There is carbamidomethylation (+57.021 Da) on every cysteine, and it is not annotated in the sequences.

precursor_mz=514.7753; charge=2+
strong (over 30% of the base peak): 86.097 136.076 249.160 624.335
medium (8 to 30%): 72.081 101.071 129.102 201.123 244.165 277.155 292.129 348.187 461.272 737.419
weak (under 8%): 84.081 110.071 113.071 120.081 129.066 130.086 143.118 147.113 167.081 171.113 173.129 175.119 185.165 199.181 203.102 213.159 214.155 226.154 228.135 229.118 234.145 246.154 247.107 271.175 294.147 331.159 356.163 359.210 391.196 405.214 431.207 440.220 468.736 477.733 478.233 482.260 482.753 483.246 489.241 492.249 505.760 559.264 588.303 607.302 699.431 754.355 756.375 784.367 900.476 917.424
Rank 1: GAYIYINSK
P(correct): 99%
Modifications: none
Theoretical neutral mass: 1027.5338 Da
Error: +2.1 ppm
Source protein: Glycoside hydrolase family 31 (PSYICH_LOCUS4516, A0A9P0CPN3)
Protein positions: 161-169
Residues whose order the peaks leave open: G1-A2
Peak labels:
84.081: immonium K-NH3
86.097: immonium L/I
101.071: a2+
129.066: b2+
129.102: y1-H2O+
130.086: y1-NH3+
136.076: immonium Y
147.113: y1+
228.135: internal IN
234.145: y2+
249.160: internal YI-CO
277.155: internal YI
292.129: b3+
331.159: y3-NH3+
348.187: y3+
391.196: internal YIN
405.214: b4+
440.220: internal YIY
461.272: y4+
478.233: internal YINS
624.335: y5+
737.419: y6+
900.476: y7+

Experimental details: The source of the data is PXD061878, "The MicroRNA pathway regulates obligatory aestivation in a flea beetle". The sample was prepared from Psylliodes chrysocephalus. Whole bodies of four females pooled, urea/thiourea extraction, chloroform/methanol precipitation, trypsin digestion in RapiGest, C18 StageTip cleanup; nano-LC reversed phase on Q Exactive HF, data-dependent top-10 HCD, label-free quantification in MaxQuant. Sample conditions: material: whole body, adult females (pool of 4). Peptides were produced with trypsin as the protease. Fragment ions were generated by HCD.